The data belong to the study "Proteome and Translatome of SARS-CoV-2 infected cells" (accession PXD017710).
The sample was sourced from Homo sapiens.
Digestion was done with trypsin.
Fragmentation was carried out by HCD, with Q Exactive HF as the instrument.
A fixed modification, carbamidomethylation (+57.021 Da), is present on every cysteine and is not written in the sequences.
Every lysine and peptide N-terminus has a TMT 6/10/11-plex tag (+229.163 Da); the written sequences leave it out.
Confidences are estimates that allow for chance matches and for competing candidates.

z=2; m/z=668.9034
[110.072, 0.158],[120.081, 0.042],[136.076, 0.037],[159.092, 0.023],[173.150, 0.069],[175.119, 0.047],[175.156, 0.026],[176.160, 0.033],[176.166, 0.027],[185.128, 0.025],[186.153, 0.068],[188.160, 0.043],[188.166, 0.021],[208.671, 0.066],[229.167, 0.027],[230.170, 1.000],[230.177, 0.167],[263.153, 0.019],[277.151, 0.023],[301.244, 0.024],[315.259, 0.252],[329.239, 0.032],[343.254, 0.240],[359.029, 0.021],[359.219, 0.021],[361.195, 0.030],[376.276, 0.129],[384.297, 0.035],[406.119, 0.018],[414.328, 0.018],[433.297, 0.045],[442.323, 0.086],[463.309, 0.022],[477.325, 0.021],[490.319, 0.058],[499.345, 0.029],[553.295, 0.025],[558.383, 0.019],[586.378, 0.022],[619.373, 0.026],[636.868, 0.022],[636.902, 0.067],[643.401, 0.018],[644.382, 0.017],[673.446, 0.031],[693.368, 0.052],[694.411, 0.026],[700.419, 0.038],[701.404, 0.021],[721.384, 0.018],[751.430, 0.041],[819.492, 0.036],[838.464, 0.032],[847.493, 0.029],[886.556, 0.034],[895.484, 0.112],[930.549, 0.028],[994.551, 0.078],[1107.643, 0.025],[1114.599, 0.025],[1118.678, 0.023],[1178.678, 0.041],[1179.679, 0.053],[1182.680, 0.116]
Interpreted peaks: 120.081 (imm F), 230.170 (intact tag), 315.259 (a1), 343.254 (b1), 376.276 (y1), 414.328 (a2), 433.297 (y2), 442.323 (b2), 490.319 (y3), 499.345 (b3), 558.383 (a4), 586.378 (b4), 619.373 (y4-H2O), 643.401 (b5), 694.411 (y5), 700.419 (b6), 751.430 (y6), 819.492 (a7), 838.464 (y7), 847.493 (b7), 895.484 (y8), 994.551 (y9)
Assignment: LVGSGGFGGK
How sure: 99%
Formula: C55[13C]8H103N13[15N]2O16
Mass error: +0.5 ppm
Matched intensity: 58%
Cleavages seen: 9 of 9
Protein match: Peroxisomal multifunctional enzyme type 2 (HSD17B4, P51659)
Position in protein: 463-472
Neutral mass: 1335.792 Da
Termini: one end was not made by the enzyme
Order not fixed by the main ion series: none